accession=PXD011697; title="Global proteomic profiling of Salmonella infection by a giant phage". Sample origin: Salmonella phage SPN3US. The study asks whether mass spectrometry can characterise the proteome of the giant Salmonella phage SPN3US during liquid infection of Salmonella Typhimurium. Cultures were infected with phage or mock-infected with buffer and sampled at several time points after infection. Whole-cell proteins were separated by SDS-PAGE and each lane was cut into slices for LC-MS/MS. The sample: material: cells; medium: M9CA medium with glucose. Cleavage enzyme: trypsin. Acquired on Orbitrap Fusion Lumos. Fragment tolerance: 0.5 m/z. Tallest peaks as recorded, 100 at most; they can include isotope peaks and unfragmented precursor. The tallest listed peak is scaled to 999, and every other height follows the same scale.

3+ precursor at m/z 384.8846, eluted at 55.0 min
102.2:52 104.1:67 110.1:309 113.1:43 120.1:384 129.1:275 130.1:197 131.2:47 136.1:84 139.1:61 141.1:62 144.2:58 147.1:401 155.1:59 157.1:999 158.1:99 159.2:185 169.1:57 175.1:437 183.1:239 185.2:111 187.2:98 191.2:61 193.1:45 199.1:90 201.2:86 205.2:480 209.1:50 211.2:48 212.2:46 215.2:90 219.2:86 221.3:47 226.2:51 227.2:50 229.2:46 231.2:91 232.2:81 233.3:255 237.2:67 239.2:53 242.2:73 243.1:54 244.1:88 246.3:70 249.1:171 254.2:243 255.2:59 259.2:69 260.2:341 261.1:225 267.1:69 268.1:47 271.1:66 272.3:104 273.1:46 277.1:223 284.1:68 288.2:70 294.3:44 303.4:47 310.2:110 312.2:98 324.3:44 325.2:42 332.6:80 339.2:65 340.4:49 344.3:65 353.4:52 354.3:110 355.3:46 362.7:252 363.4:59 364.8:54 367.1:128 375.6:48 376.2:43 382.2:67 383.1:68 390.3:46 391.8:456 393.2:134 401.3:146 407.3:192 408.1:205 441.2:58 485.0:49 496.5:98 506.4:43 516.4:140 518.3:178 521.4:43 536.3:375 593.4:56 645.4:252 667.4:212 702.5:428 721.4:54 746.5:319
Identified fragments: 110.1 imm(H) | 157.1 a2 or y1-18 | 175.1 y1 | 185.2 b2 | 201.2 y3^2+ | 244.1 a3 | 254.2 b3-18 | 272.3 b3 | 288.2 y2 | 310.2 b6-18^2+ | 391.8 y6^2+ | 401.3 y3 | 516.4 y4 | 645.4 y5
Ranked matches: {"LASVHEDILR": "99%"}
Formula: C50H85N15O16
Error: +1.8 ppm
Explained intensity: 27%
Cleavages seen: 8 of 9
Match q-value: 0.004
Residues the ladder does not order: L1-A2